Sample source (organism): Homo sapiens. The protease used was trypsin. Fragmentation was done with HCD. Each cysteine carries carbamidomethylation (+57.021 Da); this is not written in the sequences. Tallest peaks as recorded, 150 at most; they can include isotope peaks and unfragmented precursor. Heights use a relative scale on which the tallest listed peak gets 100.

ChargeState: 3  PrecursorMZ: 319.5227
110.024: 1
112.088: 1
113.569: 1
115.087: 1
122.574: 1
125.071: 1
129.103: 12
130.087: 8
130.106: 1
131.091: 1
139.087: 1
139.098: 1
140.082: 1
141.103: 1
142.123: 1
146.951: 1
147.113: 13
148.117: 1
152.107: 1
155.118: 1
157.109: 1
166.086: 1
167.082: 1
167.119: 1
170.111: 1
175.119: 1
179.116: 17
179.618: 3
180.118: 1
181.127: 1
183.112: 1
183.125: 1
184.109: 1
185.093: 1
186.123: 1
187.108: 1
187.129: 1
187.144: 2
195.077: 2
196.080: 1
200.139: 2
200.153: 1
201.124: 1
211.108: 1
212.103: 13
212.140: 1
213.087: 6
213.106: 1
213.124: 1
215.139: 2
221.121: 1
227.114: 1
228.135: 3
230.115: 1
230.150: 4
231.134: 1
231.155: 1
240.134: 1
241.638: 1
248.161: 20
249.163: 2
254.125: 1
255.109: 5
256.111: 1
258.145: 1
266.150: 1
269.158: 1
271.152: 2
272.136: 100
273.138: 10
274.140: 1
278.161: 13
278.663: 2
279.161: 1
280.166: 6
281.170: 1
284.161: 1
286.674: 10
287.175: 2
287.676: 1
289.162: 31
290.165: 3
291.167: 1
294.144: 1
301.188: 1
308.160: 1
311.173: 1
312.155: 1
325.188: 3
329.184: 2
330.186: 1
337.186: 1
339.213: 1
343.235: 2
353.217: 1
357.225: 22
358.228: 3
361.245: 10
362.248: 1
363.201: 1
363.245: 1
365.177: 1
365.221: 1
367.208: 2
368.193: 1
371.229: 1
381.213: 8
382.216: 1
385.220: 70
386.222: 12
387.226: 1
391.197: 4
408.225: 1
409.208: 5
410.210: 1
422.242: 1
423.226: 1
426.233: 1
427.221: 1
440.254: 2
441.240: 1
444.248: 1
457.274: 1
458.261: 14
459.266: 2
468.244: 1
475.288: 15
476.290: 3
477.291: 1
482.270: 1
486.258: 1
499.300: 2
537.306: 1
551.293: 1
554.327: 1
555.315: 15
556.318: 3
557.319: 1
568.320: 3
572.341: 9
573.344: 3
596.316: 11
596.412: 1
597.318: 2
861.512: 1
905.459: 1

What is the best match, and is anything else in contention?
  RDIPNLTK	99%

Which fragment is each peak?
112.088 -> immonium R-NH3 | 129.103 -> y1-H2O | 130.087 -> y1-NH3 | 130.106 -> y1-H2O 13C | 131.091 -> y1-NH3 13C | 147.113 -> y1 | 148.117 -> y1 13C | 181.127 -> y3^2 | 184.109 -> b3-H2O^2 | 187.144 -> int LT-CO | 200.139 -> int NL-CO | 212.103 -> int PN | 213.106 -> int PN 13C | 215.139 -> int LT | 228.135 -> int NL | 230.150 -> y2-H2O | 231.134 -> y2-NH3 | 231.155 -> y2-H2O 13C | 241.638 -> b4^2 | 248.161 -> y2 | 249.163 -> y2 13C | 254.125 -> b2-H2O | 255.109 -> b2-NH3 | 256.111 -> b2-NH3 13C | 272.136 -> b2 | 273.138 -> b2 13C | 274.140 -> b2 13C2 | 278.161 -> y5-NH3^2 | 278.663 -> y5-NH3^2 13C | 279.161 -> y5-NH3^2 13C2 | 286.674 -> y5^2 | 287.175 -> y5^2 13C | 287.676 -> y5^2 13C2 | 311.173 -> int NLT-H2O | 325.188 -> int IPN | 329.184 -> int NLT | 330.186 -> int NLT 13C | 343.235 -> y3-H2O | 357.225 -> a3 | 358.228 -> a3 13C | 361.245 -> y3 | 362.248 -> y3 13C | 367.208 -> b3-H2O | 368.193 -> b3-NH3 | 385.220 -> b3 | 386.222 -> b3 13C | 387.226 -> b3 13C2 | 426.233 -> int PNLT | 457.274 -> y4-H2O | 458.261 -> y4-NH3 | 459.266 -> y4-NH3 13C | 475.288 -> y4 | 476.290 -> y4 13C | 477.291 -> y4 13C2 | 482.270 -> b4 | 554.327 -> y5-H2O | 555.315 -> y5-NH3 | 556.318 -> y5-NH3 13C | 557.319 -> y5-NH3 13C2 | 568.320 -> a5 | 572.341 -> y5 | 573.344 -> y5 13C | 596.316 -> b5 | 597.318 -> b5 13C

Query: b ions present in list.
b2, b3, b4 and b5.

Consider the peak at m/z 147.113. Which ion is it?
m/z 147.113, ion y1, the last residue (K), charge 1+.